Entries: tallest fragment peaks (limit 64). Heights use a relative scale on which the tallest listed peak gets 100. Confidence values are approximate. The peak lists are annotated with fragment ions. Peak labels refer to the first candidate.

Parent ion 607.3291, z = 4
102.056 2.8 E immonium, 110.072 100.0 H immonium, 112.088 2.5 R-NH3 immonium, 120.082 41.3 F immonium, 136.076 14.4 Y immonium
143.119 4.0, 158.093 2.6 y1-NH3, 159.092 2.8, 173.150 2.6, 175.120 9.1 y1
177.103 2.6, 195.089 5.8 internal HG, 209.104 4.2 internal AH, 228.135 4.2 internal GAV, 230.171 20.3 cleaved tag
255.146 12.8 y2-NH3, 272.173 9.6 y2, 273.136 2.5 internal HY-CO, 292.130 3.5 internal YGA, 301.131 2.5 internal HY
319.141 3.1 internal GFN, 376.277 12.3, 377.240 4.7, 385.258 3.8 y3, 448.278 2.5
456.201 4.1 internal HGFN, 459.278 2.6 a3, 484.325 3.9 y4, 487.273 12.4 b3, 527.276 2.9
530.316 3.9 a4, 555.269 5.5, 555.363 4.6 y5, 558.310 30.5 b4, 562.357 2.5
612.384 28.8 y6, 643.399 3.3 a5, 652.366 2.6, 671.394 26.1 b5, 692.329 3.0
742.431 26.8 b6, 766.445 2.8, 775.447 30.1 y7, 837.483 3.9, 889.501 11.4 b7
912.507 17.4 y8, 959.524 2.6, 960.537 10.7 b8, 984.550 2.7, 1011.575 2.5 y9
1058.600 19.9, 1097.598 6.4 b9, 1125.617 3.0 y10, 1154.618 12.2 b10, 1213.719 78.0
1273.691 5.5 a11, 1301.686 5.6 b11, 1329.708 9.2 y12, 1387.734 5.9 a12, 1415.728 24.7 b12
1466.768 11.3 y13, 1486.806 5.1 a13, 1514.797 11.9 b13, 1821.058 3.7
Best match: (+229.16)-EGAALAFAHGFNVHYGAVIPR
ID confidence: 99%
Elemental formula: C110[13C]4H169N30[15N]O28 | Explained intensity: 78% | Protein match: Ketol-acid reductoisomerase (NADP(+)) (ilvC, Q0KCU2) | Position in protein: 99-119 | Taxon: Cupriavidus necator

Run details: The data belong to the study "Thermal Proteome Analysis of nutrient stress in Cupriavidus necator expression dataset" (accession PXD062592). The sample was prepared from Cupriavidus necator H16. Experimental condition: strain: H16; material: cells. The peptides result from digestion with trypsin. Note that the instrument was Q Exactive. Fragment m/z values are singly charged equivalents where a charge could be assigned, and as recorded otherwise.